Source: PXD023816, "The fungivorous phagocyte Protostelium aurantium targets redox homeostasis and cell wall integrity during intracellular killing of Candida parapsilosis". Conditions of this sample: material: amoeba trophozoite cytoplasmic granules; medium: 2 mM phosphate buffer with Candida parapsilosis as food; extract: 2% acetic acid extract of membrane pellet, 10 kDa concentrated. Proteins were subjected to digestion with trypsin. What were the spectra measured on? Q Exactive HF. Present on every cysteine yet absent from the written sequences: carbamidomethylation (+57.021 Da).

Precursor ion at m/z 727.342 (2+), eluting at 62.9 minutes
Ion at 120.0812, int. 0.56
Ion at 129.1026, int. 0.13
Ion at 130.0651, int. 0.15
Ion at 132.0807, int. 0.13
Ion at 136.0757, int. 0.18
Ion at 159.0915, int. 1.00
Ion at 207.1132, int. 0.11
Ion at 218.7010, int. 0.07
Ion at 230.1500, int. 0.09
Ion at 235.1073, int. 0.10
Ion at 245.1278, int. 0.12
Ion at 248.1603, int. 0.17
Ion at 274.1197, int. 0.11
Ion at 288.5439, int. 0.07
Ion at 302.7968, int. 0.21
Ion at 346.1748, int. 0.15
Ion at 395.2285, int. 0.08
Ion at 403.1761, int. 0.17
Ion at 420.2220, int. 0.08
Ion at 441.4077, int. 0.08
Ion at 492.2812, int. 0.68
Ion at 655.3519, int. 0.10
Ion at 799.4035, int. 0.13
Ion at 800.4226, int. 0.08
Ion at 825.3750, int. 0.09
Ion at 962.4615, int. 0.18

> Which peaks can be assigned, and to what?
120.0812 [Imm-F] | 129.1026 [y1-H2O] | 136.0757 [Imm-Y] | 159.0915 [Imm-W] | 207.1132 [a2] | 230.1500 [y2-H2O] | 235.1073 [b2] | 245.1278 [int. PF] | 248.1603 [y2] | 274.1197 [int. SW] | 346.1748 [int. PFT] | 395.2285 [y3] | 403.1761 [b3-H2O] | 492.2812 [y4] | 799.4035 [y7] | 962.4615 [y8]

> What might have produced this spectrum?
FSWAYGSYPFTK
Assignment confidence: firm

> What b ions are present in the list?
b2.

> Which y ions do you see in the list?
y2, y3, y4, y7 and y8.

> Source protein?
Coagulation factor 5/8 type domain-containing protein (PROFUN_04902, A0A2P6NF65, Planoprotostelium fungivorum), residues 536 to 547.